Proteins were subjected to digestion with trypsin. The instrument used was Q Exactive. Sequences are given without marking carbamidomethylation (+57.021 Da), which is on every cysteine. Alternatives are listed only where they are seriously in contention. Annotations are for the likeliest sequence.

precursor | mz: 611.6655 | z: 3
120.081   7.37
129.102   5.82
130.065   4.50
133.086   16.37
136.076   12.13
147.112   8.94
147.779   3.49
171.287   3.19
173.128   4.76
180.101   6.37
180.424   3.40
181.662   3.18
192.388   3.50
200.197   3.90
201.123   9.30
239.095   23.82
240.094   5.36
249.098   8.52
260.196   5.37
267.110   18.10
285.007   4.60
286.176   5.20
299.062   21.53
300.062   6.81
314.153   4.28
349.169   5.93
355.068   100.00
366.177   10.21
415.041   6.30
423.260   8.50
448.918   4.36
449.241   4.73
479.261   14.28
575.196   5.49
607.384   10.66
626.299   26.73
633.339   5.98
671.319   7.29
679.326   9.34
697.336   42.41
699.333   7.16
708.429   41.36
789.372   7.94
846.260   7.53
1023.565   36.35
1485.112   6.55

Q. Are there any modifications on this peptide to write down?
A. Yes; oxidation on M5.

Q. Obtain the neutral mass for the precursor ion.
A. 1831.975 Da = 3 × (m/z − 1.00728).

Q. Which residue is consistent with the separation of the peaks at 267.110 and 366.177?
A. They sit 99.067 apart, and that matches valine (V) (residue mass 99.068).

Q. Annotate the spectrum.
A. {"y1": 147.112, "y2": 260.196, "y3": 423.260, "y5": 607.384, "y6": 708.429, "y9": 1023.565, "b2": 267.110, "b3": 366.177, "b4": 479.261, "b5": 626.299, "b6": 697.336, "b6++": 349.169, "y1-H2O": 129.102, "b2-H2O": 249.098, "b6-CH4SO": 633.339, "b6-H2O": 679.326, "internal LS-CO": 173.128, "internal LS": 201.123, "internal ITA": 286.176, "internal TAIY": 449.241, "immonium Y": 136.076}

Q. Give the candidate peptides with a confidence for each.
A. EHVLM(+15.99)ALSDITAIYIK
Probability: 99%

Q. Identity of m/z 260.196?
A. Peak m/z 260.196 -> y2: the last 2 residues (IK), charge 1+.

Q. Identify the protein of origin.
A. Terribly reduced optic lobes, isoform BD (trol, A0ACD4DAU3), residues 2200 to 2215.